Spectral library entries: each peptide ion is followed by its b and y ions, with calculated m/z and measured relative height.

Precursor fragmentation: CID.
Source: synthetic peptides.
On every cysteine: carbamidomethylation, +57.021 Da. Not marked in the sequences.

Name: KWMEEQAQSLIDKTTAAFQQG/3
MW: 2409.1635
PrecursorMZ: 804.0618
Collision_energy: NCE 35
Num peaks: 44
288.136 1 b4^2+
315.182 6 b2
332.156 7 y3
446.222 2 b3
452.205 1 b7^2+
476.248 6 y9^2+
479.225 14 y4
516.234 3 b8^2+
550.262 9 y5
559.750 5 b9^2+
575.265 2 b4
590.304 3 y11^2+
616.292 29 b10^2+
621.299 11 y6
646.846 5 y12^2+
672.834 10 b11^2+
690.362 5 y13^2+
704.307 7 b5
722.347 9 y7
730.348 23 b12^2+
754.391 12 y14^2+
789.910 16 y15^2+
823.394 3 y8
832.366 4 b6
844.919 6 b14^2+
895.443 21 b15^2+
903.403 4 b7
918.460 3 y17^2+
930.962 63 b16^2+
951.489 4 y9
966.480 100 b17^2+
1031.462 8 b8
1040.014 89 b18^2+
1048.502 5 y19^2+
1066.516 6 y10
1104.044 65 b19^2+
1118.494 3 b9
1141.542 3 y20^2+
1179.600 3 y11
1231.578 4 b10
1292.684 2 y12
1344.662 2 b11
1379.717 1 y13
1459.689 1 b12

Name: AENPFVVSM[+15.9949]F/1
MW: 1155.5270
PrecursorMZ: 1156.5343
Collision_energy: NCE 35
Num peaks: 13
400.154 3 y3
412.183 1 b4
499.222 7 y4
559.251 3 b5
598.291 14 y5
658.320 45 b6
745.359 3 y6
757.388 100 b7
842.412 70 y7
844.420 23 b8
956.455 30 y8
991.455 76 b9
1085.497 1 y9

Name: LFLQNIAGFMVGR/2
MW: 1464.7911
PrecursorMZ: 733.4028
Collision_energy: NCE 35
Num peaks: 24
232.140 15 y2
261.160 16 b2
331.209 22 y3
369.192 1 y7^2+
374.244 14 b3
462.249 60 y4
502.302 12 b4
546.785 12 y10^2+
603.327 57 y11^2+
609.318 27 y5
616.345 18 b5
666.339 100 y6
676.861 19 y12^2+
737.376 19 y7
800.466 26 b7
850.460 29 y8
857.488 7 b8
964.503 55 y9
1004.556 27 b9
1092.562 30 y10
1135.597 15 b10
1205.646 18 y11
1234.665 32 b11
1291.687 9 b12

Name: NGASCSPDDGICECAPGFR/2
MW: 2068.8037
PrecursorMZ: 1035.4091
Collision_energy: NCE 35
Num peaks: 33
330.141 1 b4
379.209 3 y3
476.262 92 y4
490.171 4 b5
547.299 22 y5
555.247 4 y9^2+
577.203 8 b6
641.271 3 y11^2+
707.329 29 y6
747.311 9 y13^2+
789.283 17 b8
790.827 14 y14^2+
836.372 31 y7
870.842 16 y15^2+
904.310 38 b9
914.358 41 y16^2+
949.877 56 y17^2+
961.332 19 b10
996.403 82 y8
1074.416 10 b11
1109.487 6 y9
1166.508 82 y10
1234.446 4 b12
1281.535 23 y11
1363.489 13 b13
1396.562 7 y12
1493.615 100 y13
1523.520 14 b14
1580.647 30 y14
1594.557 50 b15
1691.609 1 b16
1740.677 3 y15
1827.709 7 y16

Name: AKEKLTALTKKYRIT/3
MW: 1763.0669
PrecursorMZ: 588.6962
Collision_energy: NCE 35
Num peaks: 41
165.095 1 b3^2+
195.129 1 y3^2+
200.139 9 b2
229.142 1 b4^2+
233.150 1 y2
276.661 1 y4^2+
285.684 1 b5^2+
329.182 10 b3
336.208 1 b6^2+
340.708 6 y5^2+
389.251 4 y3
404.756 8 y6^2+
428.269 2 b8^2+
455.279 9 y7^2+
457.277 5 b4
511.821 11 y8^2+
542.840 8 b10^2+
547.340 7 y9^2+
552.314 40 y4
570.361 9 b5
597.864 11 y10^2+
606.887 6 b11^2+
654.406 29 y11^2+
671.409 3 b6
680.409 51 y5
688.419 3 b12^2+
718.453 73 y12^2+
742.446 5 b7
766.470 5 b13^2+
782.975 100 y13^2+
808.504 14 y6
847.022 2 y14^2+
855.530 10 b8
909.552 9 y7
956.578 13 b9
1022.636 2 y8
1084.672 4 b10
1093.673 1 y9
1194.720 2 y10
1212.767 1 b11
1307.805 1 y11

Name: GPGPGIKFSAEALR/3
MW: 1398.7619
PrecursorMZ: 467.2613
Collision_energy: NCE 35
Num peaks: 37
144.605 1 y2^2+
155.081 5 b2
175.119 2 y1
180.124 1 y3^2+
212.103 5 b3
244.645 1 y4^2+
280.164 2 y5^2+
288.203 4 y2
304.182 1 b7^2+
309.156 1 b4
323.680 2 y6^2+
359.240 12 y3
366.177 3 b5
377.716 1 b8^2+
397.214 17 y7^2+
421.232 2 b9^2+
456.751 3 b10^2+
461.261 100 y8^2+
479.261 7 b6
488.283 16 y4
517.803 5 y9^2+
521.272 3 b11^2+
546.314 12 y10^2+
556.790 1 b12^2+
559.320 10 y5
594.840 43 y11^2+
607.356 2 b7
613.332 1 b13^2+
623.351 85 y12^2+
646.352 5 y6
671.878 1 y13^2+
754.425 1 b8
793.420 2 y7
841.457 1 b9
912.494 1 b10
921.515 1 y8
1041.536 1 b11

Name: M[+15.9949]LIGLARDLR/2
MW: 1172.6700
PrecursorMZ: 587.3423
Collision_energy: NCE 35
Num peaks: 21
175.119 2 y1
261.127 1 b2
288.203 80 y2
374.211 1 b3
386.231 1 b7^2+
400.741 1 y7^2+
403.230 1 y3
431.232 1 b4
443.744 1 b8^2+
457.283 1 y8^2+
513.825 1 y9^2+
544.316 1 b5
559.331 2 y4
615.353 1 b6
630.368 1 y5
771.455 1 b7
800.474 1 y7
886.482 100 b8
913.558 1 y8
999.566 2 b9
1026.642 1 y9

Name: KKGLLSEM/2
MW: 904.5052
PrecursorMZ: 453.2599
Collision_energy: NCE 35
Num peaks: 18
150.058 46 y1
214.155 2 b4^2+
257.197 13 b2
270.697 3 b5^2+
279.101 13 y2
314.213 5 b6^2+
314.219 5 b3
366.133 23 y3
378.734 69 b7^2+
389.212 18 y7^2+
427.303 25 b4
479.217 11 y4
540.387 73 b5
592.301 9 y5
627.419 37 b6
649.323 10 y6
756.461 100 b7
777.417 28 y7